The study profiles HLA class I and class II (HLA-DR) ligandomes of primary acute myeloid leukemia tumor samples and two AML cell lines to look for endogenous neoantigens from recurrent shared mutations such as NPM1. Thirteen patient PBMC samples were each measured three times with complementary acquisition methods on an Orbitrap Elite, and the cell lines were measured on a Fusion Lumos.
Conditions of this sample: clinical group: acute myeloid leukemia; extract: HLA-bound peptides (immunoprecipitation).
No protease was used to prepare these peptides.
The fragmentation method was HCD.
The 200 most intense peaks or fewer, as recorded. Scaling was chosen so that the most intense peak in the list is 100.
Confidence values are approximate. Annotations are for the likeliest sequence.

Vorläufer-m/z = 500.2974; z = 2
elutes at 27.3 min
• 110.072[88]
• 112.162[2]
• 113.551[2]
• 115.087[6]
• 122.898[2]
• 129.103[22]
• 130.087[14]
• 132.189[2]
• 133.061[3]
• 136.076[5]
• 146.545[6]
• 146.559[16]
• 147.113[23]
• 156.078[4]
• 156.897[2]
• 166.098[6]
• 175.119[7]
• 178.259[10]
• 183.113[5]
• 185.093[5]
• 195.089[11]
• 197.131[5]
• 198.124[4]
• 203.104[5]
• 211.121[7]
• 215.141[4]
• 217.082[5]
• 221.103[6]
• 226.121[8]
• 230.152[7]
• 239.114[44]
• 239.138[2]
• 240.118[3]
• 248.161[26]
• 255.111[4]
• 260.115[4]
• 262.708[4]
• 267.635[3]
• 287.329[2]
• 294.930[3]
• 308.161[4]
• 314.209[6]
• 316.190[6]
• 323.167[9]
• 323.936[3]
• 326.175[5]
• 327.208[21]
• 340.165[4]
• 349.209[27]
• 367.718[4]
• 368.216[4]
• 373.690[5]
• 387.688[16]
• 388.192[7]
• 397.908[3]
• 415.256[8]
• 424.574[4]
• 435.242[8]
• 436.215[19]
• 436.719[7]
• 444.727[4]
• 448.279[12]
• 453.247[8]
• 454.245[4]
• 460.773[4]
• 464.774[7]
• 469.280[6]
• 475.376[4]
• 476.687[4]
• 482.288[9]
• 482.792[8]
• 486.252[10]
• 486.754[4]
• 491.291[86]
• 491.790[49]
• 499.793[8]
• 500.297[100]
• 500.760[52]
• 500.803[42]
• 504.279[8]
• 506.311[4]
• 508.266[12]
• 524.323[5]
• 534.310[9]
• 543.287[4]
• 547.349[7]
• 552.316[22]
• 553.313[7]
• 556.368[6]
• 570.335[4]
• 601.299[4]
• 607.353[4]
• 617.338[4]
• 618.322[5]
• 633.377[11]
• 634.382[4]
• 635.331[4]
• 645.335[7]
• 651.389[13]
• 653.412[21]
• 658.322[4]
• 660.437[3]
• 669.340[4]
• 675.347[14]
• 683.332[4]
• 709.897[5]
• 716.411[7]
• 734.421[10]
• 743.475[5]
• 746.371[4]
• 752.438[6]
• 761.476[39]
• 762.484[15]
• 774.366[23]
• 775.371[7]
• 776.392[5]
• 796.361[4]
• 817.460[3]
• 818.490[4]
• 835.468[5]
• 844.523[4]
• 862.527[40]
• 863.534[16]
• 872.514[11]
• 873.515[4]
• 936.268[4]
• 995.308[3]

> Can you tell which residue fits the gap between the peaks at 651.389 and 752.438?
With a residue mass of 101.048, threonine (T) matches the gap of 101.049.

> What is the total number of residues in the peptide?
Number of residues: 9.

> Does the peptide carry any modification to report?
Nope.

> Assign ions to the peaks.
imm H = 110.072, y1-18 = 129.103, y1-17 = 130.087, y1 = 147.113, int TT-18 = 185.093, int TL-18 = 197.131, int TT = 203.104, a2 = 211.121, int TL = 215.141, b2-18 = 221.103, y2-18 = 230.152, b2 = 239.114, b2 13C = 240.118, y2 = 248.161, int TLV = 314.209, int TTL = 316.190, b3 = 340.165, y3 = 349.209, b7-18(2+) = 367.718, int TTLV = 415.256, b4-18 = 435.242, y4 = 448.279, b4 = 453.247, prec-18(2+) = 491.291, prec-18(2+) 13C = 491.790, prec(2+) = 500.297, prec(2+) 13C = 500.803, a5 = 524.323, b5-18 = 534.310, y5 = 547.349, b5 = 552.316, b6-18 = 633.377, b6-18 13C = 634.382, b6 = 651.389, y6 = 660.437, b7-18 = 734.421, y7-18 = 743.475, b7 = 752.438, y7 = 761.476, y7 13C = 762.484, b8-18 = 835.468, y8-18 = 844.523, y8 = 862.527, y8 13C = 863.534

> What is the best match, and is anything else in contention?
HTTLVVTTK (very high)

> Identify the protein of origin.
Sodium/hydrogen exchanger 8 (SLC9A8, Q9Y2E8), residues 24 to 32.